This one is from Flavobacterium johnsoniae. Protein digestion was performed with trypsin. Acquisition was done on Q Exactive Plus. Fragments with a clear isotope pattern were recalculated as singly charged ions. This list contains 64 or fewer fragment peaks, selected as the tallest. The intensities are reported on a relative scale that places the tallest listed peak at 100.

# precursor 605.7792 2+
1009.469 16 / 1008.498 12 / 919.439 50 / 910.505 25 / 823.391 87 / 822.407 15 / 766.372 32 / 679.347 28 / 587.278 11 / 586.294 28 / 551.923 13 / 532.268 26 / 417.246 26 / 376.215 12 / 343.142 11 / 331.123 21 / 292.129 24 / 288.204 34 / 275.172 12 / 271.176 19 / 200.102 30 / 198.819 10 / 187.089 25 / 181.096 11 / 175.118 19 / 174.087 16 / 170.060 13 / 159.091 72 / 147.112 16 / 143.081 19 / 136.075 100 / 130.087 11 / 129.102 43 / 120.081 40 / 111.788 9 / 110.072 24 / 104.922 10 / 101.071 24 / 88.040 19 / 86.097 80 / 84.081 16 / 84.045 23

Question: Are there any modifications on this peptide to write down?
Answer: Yes, it is modified: deamidation on N7.

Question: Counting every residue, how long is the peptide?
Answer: 10 residues in total.

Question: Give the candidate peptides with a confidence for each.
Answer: NSWGSFN(deam)ELR - 99%

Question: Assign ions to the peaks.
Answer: 175.12 = y1; 288.20 = y2; 417.25 = y3; 532.27 = y4; 679.35 = y5; 766.37 = y6; 823.39 = y7; 1009.47 = y8; 271.18 = y2-17; 174.09 = a2; 292.13 = int GSF; 84.05 = imm(E-18); 86.10 = imm(L/I); 120.08 = imm(F); 159.09 = imm(W)

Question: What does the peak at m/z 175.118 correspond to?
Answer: The peak at m/z 175.118 comes from y1, that is, the last residue (R), charge 1+.

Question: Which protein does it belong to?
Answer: Endothelin-converting enzyme/putative endopeptidase (SAMN05444388_108136, A0A1M5RHI3), residues 79 to 88.

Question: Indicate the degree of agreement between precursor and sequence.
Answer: With a calculated m/z of 605.7780, the error comes to +2.0 ppm.

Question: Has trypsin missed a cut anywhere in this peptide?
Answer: None.